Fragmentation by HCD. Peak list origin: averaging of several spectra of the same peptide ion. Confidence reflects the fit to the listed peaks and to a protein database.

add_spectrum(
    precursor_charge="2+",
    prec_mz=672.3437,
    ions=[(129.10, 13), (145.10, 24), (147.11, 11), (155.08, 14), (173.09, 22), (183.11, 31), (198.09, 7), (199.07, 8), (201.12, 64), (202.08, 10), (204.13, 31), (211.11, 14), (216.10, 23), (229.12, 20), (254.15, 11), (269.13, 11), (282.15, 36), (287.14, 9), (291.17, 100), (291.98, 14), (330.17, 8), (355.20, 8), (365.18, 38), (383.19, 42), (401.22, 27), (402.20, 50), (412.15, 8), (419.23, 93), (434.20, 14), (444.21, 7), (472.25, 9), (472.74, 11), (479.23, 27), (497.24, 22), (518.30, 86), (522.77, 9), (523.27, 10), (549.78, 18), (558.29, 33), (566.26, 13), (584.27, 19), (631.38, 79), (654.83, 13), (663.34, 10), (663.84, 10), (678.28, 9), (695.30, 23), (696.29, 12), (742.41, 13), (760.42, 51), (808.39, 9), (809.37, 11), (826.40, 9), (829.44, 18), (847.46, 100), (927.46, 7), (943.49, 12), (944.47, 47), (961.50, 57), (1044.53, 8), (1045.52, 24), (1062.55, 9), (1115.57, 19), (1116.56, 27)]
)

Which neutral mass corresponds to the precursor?
1342.673 Da; that is (m/z − 1.00728) times 2.

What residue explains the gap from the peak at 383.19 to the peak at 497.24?
Between the peaks lies a gap of 114.05, matching asparagine (N), for which the residue mass is 114.04.

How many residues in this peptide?
It has 13 residues.

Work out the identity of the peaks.
129.10 -> y1-H2O | 145.10 -> int. AT-CO | 147.11 -> y1 | 155.08 -> int. AT-H2O | 173.09 -> int. AT | 183.11 -> a2 | 198.09 -> int. TN-H2O | 202.08 -> int. NS | 204.13 -> y2 | 211.11 -> b2 | 216.10 -> int. TN | 254.15 -> a3 | 269.13 -> int. ATN-H2O | 282.15 -> b3 | 287.14 -> int. ATN | 291.17 -> y3 | 330.17 -> int. SEL | 355.20 -> a4 | 365.18 -> b4-H2O | 383.19 -> b4 | 401.22 -> y4-H2O | 402.20 -> y4-NH3 | 419.23 -> y4 | 444.21 -> int. NSEL | 472.25 -> y9-H2O(2+) | 472.74 -> y9-NH3(2+) | 479.23 -> b5-H2O | 497.24 -> b5 | 518.30 -> y5 | 522.77 -> y10-H2O(2+) | 523.27 -> y10-NH3(2+) | 558.29 -> y11-H2O(2+) | 566.26 -> b6-H2O | 584.27 -> b6 | 631.38 -> y6 | 663.34 -> prec-H2O(2+) | 663.84 -> prec-NH3(2+) | 695.30 -> b7-H2O | 696.29 -> b7-NH3 | 742.41 -> y7-H2O | 760.42 -> y7 | 808.39 -> b8-H2O | 809.37 -> b8-NH3 | 826.40 -> b8 | 829.44 -> y8-H2O | 847.46 -> y8 | 943.49 -> y9-H2O | 944.47 -> y9-NH3 | 961.50 -> y9 | 1044.53 -> y10-H2O | 1045.52 -> y10-NH3 | 1062.55 -> y10 | 1115.57 -> y11-H2O | 1116.56 -> y11-NH3

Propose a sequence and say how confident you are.
E[Glu->pyro-Glu]VATNSELVQSGK (almost certain)

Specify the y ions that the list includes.
y1, y2, y3, y4, y5, y6, y7, y8, y9 and y10.

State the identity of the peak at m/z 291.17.
For m/z 291.17, the assignment is y3: the last 3 residues (SGK), charge 1+.

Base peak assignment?
m/z 291.17, ion y3, the last 3 residues (SGK), charge 1+.